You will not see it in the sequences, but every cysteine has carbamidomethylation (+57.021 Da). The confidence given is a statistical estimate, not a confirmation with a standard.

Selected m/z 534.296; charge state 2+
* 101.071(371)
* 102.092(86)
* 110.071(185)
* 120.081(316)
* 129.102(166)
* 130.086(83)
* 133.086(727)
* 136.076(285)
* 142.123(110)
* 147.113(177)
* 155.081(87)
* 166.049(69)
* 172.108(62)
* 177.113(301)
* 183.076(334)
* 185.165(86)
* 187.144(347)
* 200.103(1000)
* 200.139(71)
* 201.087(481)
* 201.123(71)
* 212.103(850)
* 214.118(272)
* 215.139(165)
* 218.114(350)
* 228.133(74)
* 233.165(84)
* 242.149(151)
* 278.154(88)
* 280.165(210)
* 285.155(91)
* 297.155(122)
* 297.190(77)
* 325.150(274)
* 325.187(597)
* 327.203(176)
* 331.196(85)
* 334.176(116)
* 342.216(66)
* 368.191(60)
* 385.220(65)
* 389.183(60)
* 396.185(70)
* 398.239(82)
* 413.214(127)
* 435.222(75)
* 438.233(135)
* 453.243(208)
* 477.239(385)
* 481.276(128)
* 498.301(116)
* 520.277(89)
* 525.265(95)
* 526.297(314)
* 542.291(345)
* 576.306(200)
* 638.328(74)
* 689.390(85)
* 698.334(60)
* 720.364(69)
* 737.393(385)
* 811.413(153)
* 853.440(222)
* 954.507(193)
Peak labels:
ion	m/z
y1-18	129.102
y1-17	130.086
Y immonium	136.076
y1	147.113
a2	187.144
b2	215.139
y2	278.154
y3-18	389.183
b4	435.222
y4	520.277
y7	853.440
y8	954.507
Putative IDs:
#1 ITGYLIEMK (fairly confident)
PTMs: none
Chemical formula: C49H82N10O14S
Theoretical neutral mass: 1066.5733 Da
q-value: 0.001
Precursor neutral mass: 1066.577 Da
Stretches of unproven order: G3-Y4, I6-E7

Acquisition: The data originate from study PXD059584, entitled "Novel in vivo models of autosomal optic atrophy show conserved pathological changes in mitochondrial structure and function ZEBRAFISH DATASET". This one is from Danio rerio. Conditions of this sample: material: larval heads. Digestion protease: trypsin. Spectra were acquired on Q Exactive. These are deconvoluted peaks, so an ion of higher charge, the precursor included, can appear at its 1+ m/z.